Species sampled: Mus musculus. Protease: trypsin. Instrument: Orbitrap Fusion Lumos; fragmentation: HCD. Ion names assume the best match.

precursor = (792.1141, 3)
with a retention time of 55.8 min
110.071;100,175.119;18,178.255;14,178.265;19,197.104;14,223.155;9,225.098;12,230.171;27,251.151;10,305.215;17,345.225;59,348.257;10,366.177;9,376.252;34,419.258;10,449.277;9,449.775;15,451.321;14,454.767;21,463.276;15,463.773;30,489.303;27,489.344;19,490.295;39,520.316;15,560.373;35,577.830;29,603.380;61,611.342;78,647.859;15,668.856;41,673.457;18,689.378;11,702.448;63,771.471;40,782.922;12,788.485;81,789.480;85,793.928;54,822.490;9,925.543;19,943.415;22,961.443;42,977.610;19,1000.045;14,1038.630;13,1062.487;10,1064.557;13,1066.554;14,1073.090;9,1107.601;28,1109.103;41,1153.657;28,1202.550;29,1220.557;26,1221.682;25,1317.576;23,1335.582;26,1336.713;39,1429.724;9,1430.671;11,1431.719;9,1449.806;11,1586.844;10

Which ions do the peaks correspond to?
* 451.321 = y1
* 977.610 = y5
* 489.303 = y5++
* 1221.682 = y7
* 611.342 = y7++
* 1336.713 = y8
* 668.856 = y8++
* 1586.844 = y10
* 793.928 = y10++
* 1000.045 = y14++
* 376.252 = b1
* 560.373 = b3
* 673.457 = b4
* 788.485 = b5
* 925.543 = b6
* 463.276 = b6++
* 1038.630 = b7
* 1153.657 = b8
* 348.257 = a1
* 223.155 = int HL-CO
* 251.151 = int HL
* 366.177 = int IDH
* 110.071 = immonium H
* 305.215 = cleaved tag

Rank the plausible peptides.
[TMTpro]-ALAIDHLN[Deamidated]EDQLREK[TMTpro] - 99%